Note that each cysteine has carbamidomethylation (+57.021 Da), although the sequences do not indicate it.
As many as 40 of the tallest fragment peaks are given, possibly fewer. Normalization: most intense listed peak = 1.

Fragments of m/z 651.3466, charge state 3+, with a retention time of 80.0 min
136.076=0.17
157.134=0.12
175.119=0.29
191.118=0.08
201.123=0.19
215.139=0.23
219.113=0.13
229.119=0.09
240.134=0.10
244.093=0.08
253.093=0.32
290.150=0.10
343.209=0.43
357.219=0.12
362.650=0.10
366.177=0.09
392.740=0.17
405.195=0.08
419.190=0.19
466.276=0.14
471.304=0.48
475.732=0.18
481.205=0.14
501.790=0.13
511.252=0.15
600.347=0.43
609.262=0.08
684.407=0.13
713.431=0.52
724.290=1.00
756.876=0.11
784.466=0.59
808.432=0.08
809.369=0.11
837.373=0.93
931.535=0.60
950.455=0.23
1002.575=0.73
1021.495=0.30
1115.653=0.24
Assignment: HDLDQDIIAFALEKPAR (confidence 99%)
Elemental formula: C87H138N24O27
Calculated mass: 1951.0163 Da
Mass error: +0.8 ppm
Bonds covered: 14 of 16
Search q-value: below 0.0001
From protein: Xanthine dehydrogenase accessory factor (MXAN_3144, Q1D7M6)
Residues whose order the peaks leave open: H1-D2, P15-A16
What each peak is:
175.119 y1
343.209 y3
471.304 y4
600.347 y5
713.431 y6
357.219 y6++
784.466 y7
392.740 y7++
931.535 y8
466.276 y8++
1002.575 y9
501.790 y9++
1115.653 y10
253.093 b2
366.177 b3
481.205 b4
609.262 b5
724.290 b6
362.650 b6++
837.373 b7
419.190 b7++
950.455 b8
475.732 b8++
1021.495 b9
511.252 b9++
191.118 internal AF-CO
201.123 internal DL-CO
219.113 internal AF
229.119 internal DL
244.093 internal DQ
290.150 internal AFA

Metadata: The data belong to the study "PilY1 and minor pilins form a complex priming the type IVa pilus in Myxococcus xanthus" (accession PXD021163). Sample: Myxococcus xanthus DK 1622. Sample conditions: strain: DK1622 derivative. Proteolysis: trypsin. Mass spectrometer used: Q Exactive.